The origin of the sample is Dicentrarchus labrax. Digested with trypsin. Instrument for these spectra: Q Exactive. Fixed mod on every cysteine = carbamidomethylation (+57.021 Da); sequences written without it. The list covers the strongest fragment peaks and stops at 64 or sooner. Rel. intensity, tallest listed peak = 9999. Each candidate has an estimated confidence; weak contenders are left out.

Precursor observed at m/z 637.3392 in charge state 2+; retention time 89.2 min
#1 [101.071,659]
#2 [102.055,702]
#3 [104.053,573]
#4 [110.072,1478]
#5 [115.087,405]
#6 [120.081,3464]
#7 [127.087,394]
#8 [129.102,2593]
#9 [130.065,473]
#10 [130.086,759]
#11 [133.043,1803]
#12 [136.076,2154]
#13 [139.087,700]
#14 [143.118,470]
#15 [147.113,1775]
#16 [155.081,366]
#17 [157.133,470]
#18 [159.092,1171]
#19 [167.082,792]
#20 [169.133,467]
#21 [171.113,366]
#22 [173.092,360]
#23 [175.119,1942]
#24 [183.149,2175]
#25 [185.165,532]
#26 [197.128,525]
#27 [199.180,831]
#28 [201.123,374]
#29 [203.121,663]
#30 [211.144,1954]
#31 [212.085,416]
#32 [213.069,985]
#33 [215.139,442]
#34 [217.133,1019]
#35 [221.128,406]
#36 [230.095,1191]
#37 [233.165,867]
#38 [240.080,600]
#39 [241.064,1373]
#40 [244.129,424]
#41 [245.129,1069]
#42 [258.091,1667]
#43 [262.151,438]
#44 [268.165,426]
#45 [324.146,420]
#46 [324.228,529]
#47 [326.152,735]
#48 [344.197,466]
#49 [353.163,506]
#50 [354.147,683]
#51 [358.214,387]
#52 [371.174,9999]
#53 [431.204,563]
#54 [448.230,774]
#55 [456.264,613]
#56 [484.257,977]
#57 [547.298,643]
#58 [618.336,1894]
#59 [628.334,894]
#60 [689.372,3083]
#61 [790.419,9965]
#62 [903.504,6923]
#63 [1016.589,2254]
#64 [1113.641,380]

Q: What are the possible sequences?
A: CPIITAAVWSR, probability 99%

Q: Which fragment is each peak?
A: y1 = 175.119; y2 = 262.151; y3 = 448.230; y4 = 547.298; y5 = 618.336; y6 = 689.372; y7 = 790.419; y8 = 903.504; y9 = 1016.589; y10 = 1113.641; b2 = 258.091; b3 = 371.174; b4 = 484.257; y3-NH3 = 431.204; b2-H2O = 240.080; b3-H2O = 353.163; a1 = 133.043; a2 = 230.095; a4 = 456.264; prec-H2O(2+) = 628.334; int AV-CO = 143.118; int TA-H2O = 155.081; int AV = 171.113; int TA = 173.092; int PI-CO = 183.149; int IT-H2O = 197.128; int PI = 211.144; int IT = 215.139; int TAA = 244.129; int PII = 324.228; immonium W = 159.092

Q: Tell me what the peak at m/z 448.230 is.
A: m/z 448.230 is y3: the last 3 residues (WSR), charge 1+.

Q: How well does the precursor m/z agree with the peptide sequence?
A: m/z (calc) = 637.3397; error = -0.8 ppm.

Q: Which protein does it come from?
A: 2-oxo-4-hydroxy-4-carboxy-5-ureidoimidazoline decarboxylase (PRHOXNB, E6ZIS3), residues 25 to 35.